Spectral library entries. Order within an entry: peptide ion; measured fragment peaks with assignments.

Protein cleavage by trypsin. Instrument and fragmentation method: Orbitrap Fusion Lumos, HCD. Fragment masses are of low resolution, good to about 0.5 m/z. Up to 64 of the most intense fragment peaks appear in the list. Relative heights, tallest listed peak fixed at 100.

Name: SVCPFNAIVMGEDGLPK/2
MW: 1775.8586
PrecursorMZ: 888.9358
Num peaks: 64
159.1 24 a2
187.1 19 b2
217.2 20
226.2 10 y2-18
244.2 53 y2
245.1 18
262.1 6 a3
290.1 11 b3
299.2 6
359.2 37 a4
360.2 7
387.2 12 b4
402.3 7
414.3 23 y4
430.2 50
431.2 9
462.2 8
472.2 7
498.3 9
515.3 8
516.3 12 b5-18
526.3 8
529.3 14 y5
533.3 27
534.3 8 b5
543.4 17
575.3 7
585.3 8
601.3 7
603.3 18
629.3 7
630.3 6
631.3 15 b6-17
642.4 9
646.4 9
658.4 6 y6
674.3 14
684.4 12
701.3 10 b7-18
702.4 28 b7-17
703.4 7 b7-17+i
715.4 43 y7
716.4 17 y7+i
719.4 9 b7
744.6 15 y14^2
745.5 7
773.4 8
787.4 10
815.5 9 b8-17
846.5 56 y8
847.4 17 y8+i
945.5 100 y9
946.5 31 y9+i
1058.6 55 y10
1059.6 27 y10+i
1129.6 32 y11
1130.6 17 y11+i
1243.7 34 y12
1244.7 20 y12+i
1390.8 12 y13
1391.8 7 y13+i
1487.8 16 y14
1488.8 12 y14+i
1590.9 9 y15
Assignment confidence: almost certain

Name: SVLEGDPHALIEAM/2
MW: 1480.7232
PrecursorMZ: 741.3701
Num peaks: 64
150.2 13 y1
159.1 100 a2
187.1 81 b2
215.2 17
221.2 33 y2
235.1 19
243.1 33
300.2 31 b3
306.2 14
332.2 7 y3-18
350.1 13 y3
415.2 14
417.3 7
419.3 30
429.3 7 b4
478.2 10
532.4 35
533.4 7
538.5 9
557.4 8
591.3 19
607.3 13
661.5 38
662.4 11
702.4 7
704.4 22
720.4 38
721.4 12
732.5 30 precursor-18^2
733.4 8
805.5 9
833.5 66
834.4 23
835.4 9
863.5 7 y8-18
881.5 68 y8
882.5 30 y8+i
904.5 17
906.5 19 b9
907.4 9 b9+i
946.5 29
947.5 12
962.5 21
963.5 9
1019.6 32 b10
1020.6 15 b10+i
1033.5 17
1034.5 8
1053.6 18 y10
1054.5 7 y10+i
1075.6 37
1076.6 15
1132.6 22 b11
1133.6 12 b11+i
1146.6 18
1147.6 12
1164.6 7 y11-18
1182.6 20 y11
1183.6 14 y11+i
1261.7 26 b12
1262.7 15 b12+i
1295.7 27 y12
1296.7 16 y12+i
1332.7 10 b13
Assignment confidence: almost certain

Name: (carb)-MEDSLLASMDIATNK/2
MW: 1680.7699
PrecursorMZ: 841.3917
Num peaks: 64
175.0 29 b1
212.1 12
240.1 28
261.2 15 y2
304.1 12 b2
314.1 31
362.2 48 y3
376.1 17
382.2 15
419.2 32 b3
429.1 13
433.3 45 y4
445.2 21
454.3 17
471.2 12
488.2 87 b4-18
489.2 23 b4-18+i
490.3 15
502.2 19
506.2 52 b4
518.5 17
522.4 14
546.3 34 y5
556.2 14
558.4 13
589.0 17 y11^2
593.3 12
601.2 86 b5-18
602.2 27 b5-18+i
619.3 50 b5
620.2 12 b5+i
621.0 12
625.4 16
629.5 15
644.0 17
661.4 20 y6
669.8 16
672.3 16
689.3 13
696.4 13
698.5 13
702.5 13
732.4 26 b6
733.4 21
767.4 23
792.4 28 y7
793.3 12 y7+i
798.9 18
823.5 15
879.5 71 y8
880.4 21 y8+i
932.5 13
933.5 12
950.5 100 y9
951.6 38 y9+i
953.6 20
1063.6 78 y10
1064.6 32 y10+i
1068.6 27
1176.7 19 y11
1181.7 16
1296.7 16
1381.7 15
1443.8 31
Assignment confidence: highly likely

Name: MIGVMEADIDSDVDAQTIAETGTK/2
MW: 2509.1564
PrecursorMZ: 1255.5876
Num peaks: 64
217.1 48 a2
245.0 22 b2
246.1 15
261.1 16
288.2 15 y3-17
302.2 61 b3
305.2 14 y3
373.2 52 a4
389.3 13 y4-17
401.2 47 b4
406.1 52 y4
417.2 23
447.2 14
456.3 15
472.2 16
484.3 14
488.3 18
502.2 17
517.3 27 y5-18
530.3 21
532.3 20 b5
535.3 24 y5
560.4 16
585.3 16
603.3 26
606.3 87 y6
619.3 16
622.2 15
716.3 28
719.4 26 y7
732.4 16 b7
820.4 50 y8
821.4 25 y8+i
831.3 20
847.4 21 b8
931.7 16
948.5 32 y9
1019.7 54 y10
1020.6 18 y10+i
1048.5 20
1134.6 62 y11
1135.6 22 y11+i
1216.7 46
1233.7 37 y12
1234.6 33 y12+i
1238.6 14
1348.8 38 y13
1435.7 67 y14
1436.7 38 y14+i
1437.7 14
1550.8 100 y15
1551.8 56 y15+i
1552.6 20
1663.9 28 y16
1664.9 46
1779.0 45 y17
1779.9 58 y17+i
1781.0 14
1849.9 69 y18
1850.9 39 y18+i
1852.0 14
1960.9 13 y19-18
1979.0 27 y19
1980.0 40 y19+i
Assignment confidence: almost certain

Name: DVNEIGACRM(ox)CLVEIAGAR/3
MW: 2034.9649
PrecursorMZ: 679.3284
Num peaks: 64
175.1 5 y1
185.1 4
187.1 31 a2
188.0 5
215.1 5 b2
225.9 5
243.2 4
244.1 12 y5^2
249.2 4
300.2 4
303.2 7 y3
329.2 6 b3
330.2 4
357.3 5 y4-17
374.2 11 y4
458.2 11 b4
487.4 16 y5
488.4 4 y5+i
546.3 4
586.7 4
616.4 33 y6
617.4 7 y6+i
639.6 4
640.4 10
645.4 5
660.0 4
661.2 7
662.0 4
669.3 5 y12^2
671.1 5
705.0 8 y13^2
705.8 4
715.6 15 y7
716.6 4 y7+i
725.1 4
733.6 100 y14^2
734.4 18
735.5 5
790.2 80 y15^2
790.9 18
795.1 8
828.5 11 y8
845.5 5
850.3 4
854.7 41 y16^2
855.5 11
859.6 5
894.4 4
903.3 12
904.2 4
911.7 96 y17^2
912.5 26
913.6 4
917.0 4
944.5 4
953.3 5
966.2 13
967.0 9
979.3 4
1008.6 6
1057.6 4
1065.4 4
1094.8 6
1208.4 7 b11
Assignment confidence: almost certain